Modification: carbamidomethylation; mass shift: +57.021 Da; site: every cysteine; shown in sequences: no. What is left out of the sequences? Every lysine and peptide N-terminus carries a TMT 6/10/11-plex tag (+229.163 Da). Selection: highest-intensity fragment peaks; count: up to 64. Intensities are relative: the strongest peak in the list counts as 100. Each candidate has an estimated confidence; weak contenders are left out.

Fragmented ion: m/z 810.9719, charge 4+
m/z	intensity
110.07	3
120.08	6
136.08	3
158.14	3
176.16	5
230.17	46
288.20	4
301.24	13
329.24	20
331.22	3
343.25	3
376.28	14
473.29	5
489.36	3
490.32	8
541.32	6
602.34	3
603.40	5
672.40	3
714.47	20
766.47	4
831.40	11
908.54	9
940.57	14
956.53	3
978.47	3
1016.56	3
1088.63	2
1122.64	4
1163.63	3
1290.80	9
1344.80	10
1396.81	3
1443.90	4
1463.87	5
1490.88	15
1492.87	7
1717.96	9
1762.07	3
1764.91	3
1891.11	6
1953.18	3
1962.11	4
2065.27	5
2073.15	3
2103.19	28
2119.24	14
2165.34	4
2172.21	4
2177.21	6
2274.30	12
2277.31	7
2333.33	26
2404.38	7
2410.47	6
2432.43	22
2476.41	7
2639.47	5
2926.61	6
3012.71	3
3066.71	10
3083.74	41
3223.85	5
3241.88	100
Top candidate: TAAENDFVVLKKDVDAAYLNK, secure
Calculated mass: 3239.8577 Da; Matched intensity: 29%; Cleavages seen: 13 of 20; Protein match: Keratin, type II cytoskeletal 4 (KRT4, P19013); Measured neutral mass: 3239.858 Da; Residues the ladder does not order: N5-D6, L10-D13, V14-D15
Labelled peaks: 376.28 = y_1+; 490.32 = y_2+; 603.40 = y_3+; 766.47 = y_4+; 908.54 = y_6+; 1122.64 = y_8+; 2065.27 = y_12+; 2410.47 = y_15+; 331.22 = b_1+; 473.29 = b_3+; 602.34 = b_4+; 831.40 = b_6+; 978.47 = b_7+; 2119.24 = b_13+; 2333.33 = b_15+; 2404.38 = b_16+; 120.08 = F immonium; 136.08 = Y immonium; 230.17 = cleaved tag

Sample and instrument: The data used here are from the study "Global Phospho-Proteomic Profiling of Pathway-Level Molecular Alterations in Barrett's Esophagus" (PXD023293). The sample originates from Homo sapiens. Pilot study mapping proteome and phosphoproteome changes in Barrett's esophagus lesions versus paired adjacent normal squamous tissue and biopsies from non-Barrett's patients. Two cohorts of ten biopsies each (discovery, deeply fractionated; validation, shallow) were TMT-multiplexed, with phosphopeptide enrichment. Sample details: material: esophageal biopsy; multiplexed: Barrett's esophagus, paired adjacent normal and non-Barrett's control biopsies. The digest was prepared with trypsin. Recorded on Q Exactive HF-X. The software merged each recognised isotope cluster into one peak at charge 1.